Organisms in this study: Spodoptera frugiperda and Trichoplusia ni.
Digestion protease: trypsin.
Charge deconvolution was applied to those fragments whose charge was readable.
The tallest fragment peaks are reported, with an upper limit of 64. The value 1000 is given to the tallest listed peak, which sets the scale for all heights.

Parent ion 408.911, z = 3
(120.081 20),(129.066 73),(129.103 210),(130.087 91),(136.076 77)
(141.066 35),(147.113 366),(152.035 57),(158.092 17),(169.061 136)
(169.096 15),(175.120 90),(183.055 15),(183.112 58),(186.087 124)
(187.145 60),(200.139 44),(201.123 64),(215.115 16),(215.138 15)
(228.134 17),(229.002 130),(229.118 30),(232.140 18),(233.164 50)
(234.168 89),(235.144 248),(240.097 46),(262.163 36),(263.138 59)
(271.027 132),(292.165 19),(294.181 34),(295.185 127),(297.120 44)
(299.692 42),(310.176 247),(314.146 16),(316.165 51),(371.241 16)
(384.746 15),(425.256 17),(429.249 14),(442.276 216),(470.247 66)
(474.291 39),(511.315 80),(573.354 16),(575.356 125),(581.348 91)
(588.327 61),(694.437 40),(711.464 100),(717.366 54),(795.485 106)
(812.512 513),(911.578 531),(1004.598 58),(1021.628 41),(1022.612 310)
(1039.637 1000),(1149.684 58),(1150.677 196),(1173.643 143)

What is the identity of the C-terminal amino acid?
R = arginine.

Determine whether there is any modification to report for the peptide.
No modification to report.

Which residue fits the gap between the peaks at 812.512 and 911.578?
That is a gap of 99.066, so it matches valine (V) (residue mass 99.068).

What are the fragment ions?
mz,ion
175.120,y1 +R
232.140,y2 +G
442.276,y4 +PI
299.692,y5^2 +R
711.464,y6 +L
812.512,y7 +T
911.578,y8 +V
1039.637,y9 +Q
186.087,b2 +GQ
314.146,b3 +Q
215.115,y2-17
581.348,y5-17
694.437,y6-17
795.485,y7-17
1021.628,y9-18
1022.612,y9-17
511.315,y9-18^2
1149.684,y10-18
1150.677,y10-17
169.061,b2-17
297.120,b3-17
158.092,a2
183.112,VT-18 internal
187.145,TL-28 internal
200.139,QV-28 internal
201.123,VT internal
215.138,TL internal
228.134,QV internal
371.241,TLR internal

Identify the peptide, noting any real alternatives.
GQQVTLRPIGR
Reliability: near certain